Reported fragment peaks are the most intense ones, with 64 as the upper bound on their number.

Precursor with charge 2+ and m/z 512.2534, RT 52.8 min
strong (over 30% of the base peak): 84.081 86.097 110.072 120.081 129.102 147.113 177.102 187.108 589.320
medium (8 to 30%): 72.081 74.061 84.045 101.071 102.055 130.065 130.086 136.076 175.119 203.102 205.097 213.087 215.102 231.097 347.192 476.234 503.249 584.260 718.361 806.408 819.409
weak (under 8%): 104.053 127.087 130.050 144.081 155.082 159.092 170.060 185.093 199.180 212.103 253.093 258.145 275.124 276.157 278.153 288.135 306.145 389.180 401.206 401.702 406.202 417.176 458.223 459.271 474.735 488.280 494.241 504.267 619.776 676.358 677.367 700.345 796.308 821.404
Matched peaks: y1 at 147.113; y2 at 276.157; y3 at 347.192; y4 at 476.234; y5 at 589.320; y6 at 718.361; y7 at 819.409; b2 at 205.097; b3 at 306.145; y1-H2O at 129.102; y1-NH3 at 130.086; y2-H2O at 258.145; y4-H2O at 458.223; y6-H2O at 700.345; y7-H2O 2+ at 401.206; y8-H2O 2+ at 474.735; b3-H2O at 288.135; b4-H2O at 417.176; a2 at 177.102; a3 at 278.153; precursor-H2O 2+ at 503.249; TE-CO internal at 203.102; TE-H2O internal at 213.087; TE internal at 231.097; Imm-T at 74.061; Imm-E-H2O at 84.045; Imm-K-NH3 at 84.081; Imm-L/I at 86.097; Imm-E at 102.055; Imm-F at 120.081
Rank 1: GFTEIEAEK (99%)
Theoretical neutral mass: 1022.4920 Da
Bonds covered: 7 of 8
Source protein: Lipopolysaccharide-responsive and beige-like anchor protein (LRBA, P50851)
Order taken from the database: G1-F2

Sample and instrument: Organism of origin: Homo sapiens. The sample: material: peripheral blood mononuclear cell nuclear extract; treatment: none (nuclear proteome); extract: nuclear extract, FASP digest; method: label-free, SAX fractionation; fraction: SAX pH 6. Precursors were fragmented using HCD.